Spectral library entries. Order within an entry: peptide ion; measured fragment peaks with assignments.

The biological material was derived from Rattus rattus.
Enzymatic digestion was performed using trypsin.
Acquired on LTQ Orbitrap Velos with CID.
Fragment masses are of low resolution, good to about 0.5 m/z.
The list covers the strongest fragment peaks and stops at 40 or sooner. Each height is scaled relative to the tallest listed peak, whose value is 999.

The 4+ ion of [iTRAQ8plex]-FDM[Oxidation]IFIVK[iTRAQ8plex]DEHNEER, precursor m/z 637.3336
201.31 354
248.34 108
362.30 117
389.84 185
414.24 176
429.56 109
454.95 123
491.33 159
526.29 265
528.29 132
532.44 177
547.36 176 y4
560.33 177
567.33 466 b2
568.39 115 b2+i
574.05 134 y11³⁺
592.11 234
647.28 167
680.92 256 y8²⁺
684.10 228 y5
714.39 869 b3
715.34 137 b3+i
730.56 483 y9²⁺
753.34 129
762.38 230
778.40 383
787.90 999
789.16 203
795.10 364
827.89 749
829.65 154
836.99 154
860.73 589 y11²⁺
861.70 386
917.27 345 y12²⁺
929.43 338
932.18 221 b10²⁺
973.63 224
974.61 456 b5
1055.60 200
Chance of being right: 99%

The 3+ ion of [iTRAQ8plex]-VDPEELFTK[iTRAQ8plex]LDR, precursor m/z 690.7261
201.18 44
376.49 31 a1
403.28 47 y3
404.37 152 b1
451.38 31
518.27 55 y10³⁺
519.31 779 b2
520.30 161 b2+i
599.03 87 y7²⁺
663.62 80 y8²⁺
745.58 42 b4
758.64 43
767.71 67
776.70 999 y10²⁺
777.49 180
834.21 96 y11²⁺
835.40 55
874.57 92 b5
883.78 298
884.61 51
925.33 41
926.38 75
927.20 46
936.70 59 y5
948.90 182 b11²⁺
949.67 49
953.72 48
954.78 38
955.75 39
956.77 29
962.68 31
963.71 50
964.85 57
987.50 35 b6
1083.80 44 y6
1247.65 70
1248.71 47
1333.67 37
1377.76 70
1378.72 41
Chance of being right: 99%

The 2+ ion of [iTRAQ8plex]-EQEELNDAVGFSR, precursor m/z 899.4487
434.34 265 b1
466.30 140 y4
562.33 146 b2
565.42 68 y5
636.42 999 y6
637.40 268 y6+i
691.45 208 b3
751.46 98 y7
820.54 256 b4
821.51 71 b4+i
865.55 181 y8
866.59 64 y8+i
933.59 116 b5
978.64 258 y9
979.63 125 y9+i
1047.61 93 b6
1107.62 254 y10
1108.63 114 y10+i
1145.57 71 b7-NH3
1162.62 611 b7
1163.58 287 b7+i
1233.62 139 b8
1234.62 69 b8+i
1236.62 151 y11
1237.62 75 y11+i
1332.66 144 b9
1333.64 77 b9+i
1346.66 103 y12-H2O
1347.64 186 y12-NH3
1348.65 112 y12-NH3+i
1364.67 217 y12
1365.67 157 y12+i
1475.74 165
1476.67 107
1493.69 418
1494.66 306
1579.69 119
1580.68 81
1651.76 64
1655.76 63
Chance of being right: 99%

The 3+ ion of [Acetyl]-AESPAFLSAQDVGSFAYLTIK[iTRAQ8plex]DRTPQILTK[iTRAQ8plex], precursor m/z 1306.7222
498.21 395 b5
630.85 154 y8²⁺
645.36 219 b6
665.59 125 y3
758.55 153 b7
1003.87 172 y6
1004.70 111 y6+i
1141.57 126 b11-H2O
1150.01 131 y14²⁺
1185.71 126 y15²⁺
1197.66 168
1259.13 231 y16²⁺
1260.22 107
1260.90 297 y8
1261.84 217 y8+i
1331.05 322 y18²⁺
1332.02 200
1380.66 725 y19²⁺
1381.59 291
1428.56 116
1438.13 295 y20²⁺
1438.97 232
1472.04 157
1494.03 218
1502.17 215 y21²⁺
1503.06 147
1529.31 116
1537.73 430 y22²⁺
1538.38 295
1572.34 149
1581.18 999 y23²⁺
1582.06 561
1638.14 490
1638.98 108
1711.63 295
1735.43 110
1795.87 233
1808.01 226 y10
1808.96 320
1851.22 120
Chance of being right: 99%

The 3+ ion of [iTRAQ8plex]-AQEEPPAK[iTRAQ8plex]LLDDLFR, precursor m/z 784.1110
376.37 268 b1
435.36 420 y3
436.34 92 y3+i
504.37 212 b2
550.37 530 y4
551.35 178 y4+i
633.44 298 b3
665.43 128 y5
730.35 92 b8²⁺
734.52 177 a4
735.61 80
795.29 598 y11²⁺
796.12 124
850.86 88
891.60 183 y7
892.64 116 y7+i
901.27 480 b11²⁺
902.34 119
924.41 91 y13²⁺
958.79 473 b12²⁺
959.74 102
979.45 116
980.34 129
988.37 94 y14²⁺
1015.02 140 b13²⁺
1023.90 999
1024.76 340
1039.78 112
1065.93 119
1066.89 341
1067.77 128
1093.91 113
1094.82 106
1095.80 145
1102.99 112
1103.83 104
1104.84 150
1154.73 81
1284.79 86
1496.84 77
Chance of being right: 99%

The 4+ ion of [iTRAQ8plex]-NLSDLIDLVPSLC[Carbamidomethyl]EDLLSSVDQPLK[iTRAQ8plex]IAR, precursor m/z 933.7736
419.31 31 b1
480.79 38
532.40 32 b2
538.37 51 b7²⁺
594.95 150 b8²⁺
644.27 113 b9²⁺
644.95 73
672.87 17
716.28 16
734.50 51 b4
735.39 16 b4+i
759.57 15
816.20 308 y12²⁺ or y19³⁺
817.00 15
847.56 83 b5
848.86 57 y20³⁺
960.68 23 b6
1046.62 21
1074.51 44 y16²⁺
1075.58 244 b7
1076.62 98 b7+i
1077.74 30
1108.67 18
1125.78 22
1174.69 24 y18²⁺
1183.18 21
1188.58 98 b8
1189.77 50 b8+i
1214.71 14
1215.75 14
1223.44 999 y19²⁺
1224.22 368
1273.08 34 y20²⁺
1273.73 23
1286.75 14
1287.74 148 b9
1288.74 77 b9+i
1289.82 23
1316.69 15
1517.87 14
Chance of being right: 99%